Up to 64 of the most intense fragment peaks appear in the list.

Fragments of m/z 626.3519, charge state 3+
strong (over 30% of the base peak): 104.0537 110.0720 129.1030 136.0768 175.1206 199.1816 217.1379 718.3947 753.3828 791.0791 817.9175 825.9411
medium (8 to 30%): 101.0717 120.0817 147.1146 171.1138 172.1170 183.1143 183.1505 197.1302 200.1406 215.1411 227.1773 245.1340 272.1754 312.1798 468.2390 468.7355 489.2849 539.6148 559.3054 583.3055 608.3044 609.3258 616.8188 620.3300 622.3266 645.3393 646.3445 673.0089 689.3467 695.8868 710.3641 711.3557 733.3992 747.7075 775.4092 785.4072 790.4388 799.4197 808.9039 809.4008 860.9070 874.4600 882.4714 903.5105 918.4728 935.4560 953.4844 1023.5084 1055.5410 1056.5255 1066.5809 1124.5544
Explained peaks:
m/z 110.0720: Imm-H
m/z 129.1030: y(1)-H2O
m/z 147.1146: y(1)
m/z 199.1816: a(2)
m/z 227.1773: b(2)
m/z 489.2849: y(4)
m/z 620.3300: y(11) 2+
m/z 622.3266: b(12)-NH3 2+
m/z 718.3947: y(13) 2+
m/z 775.4092: y(14) 2+
m/z 825.9411: y(15) 2+
m/z 882.4714: y(16) 2+
m/z 918.4728: y(8)
m/z 1055.5410: y(9)
ID: LLTNPVALHGDEKGWVK
Probability correct: 99%
Modifications: none | Theoretical neutral mass: 1876.0207 Da | Error: +7.0 ppm | Matched intensity: 30% | Cleavages seen: 9 of 16 | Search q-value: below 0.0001 | Protein: Ferredoxin-NADP+ reductase (DEACI_2509, A0A8S0VXP4) | Organism: Acididesulfobacillus acetoxydans | Stretches of unproven order: P5-V6, A7-L8, G10-K13, G14-V16

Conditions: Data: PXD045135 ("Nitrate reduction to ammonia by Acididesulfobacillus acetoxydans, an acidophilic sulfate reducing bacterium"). Sampled organism(s): Acididesulfobacillus acetoxydans. Acididesulfobacillus acetoxydans, an acidophilic sulfate reducer, was grown with nitrate or sulfate as electron acceptor to find enzymes of dissimilatory nitrate reduction to ammonium. Comparative proteomics of four biological replicates per condition was performed. Recorded for this sample: strain: DSM 29876; material: cells; medium: anoxic basal medium with glycerol and yeast extract; time: mid-exponential phase; treatment: nitrate as electron acceptor (20 mM nitrate). Proteins were proteolysed with trypsin. Spectra from Orbitrap Exploris 480, fragmentation method HCD.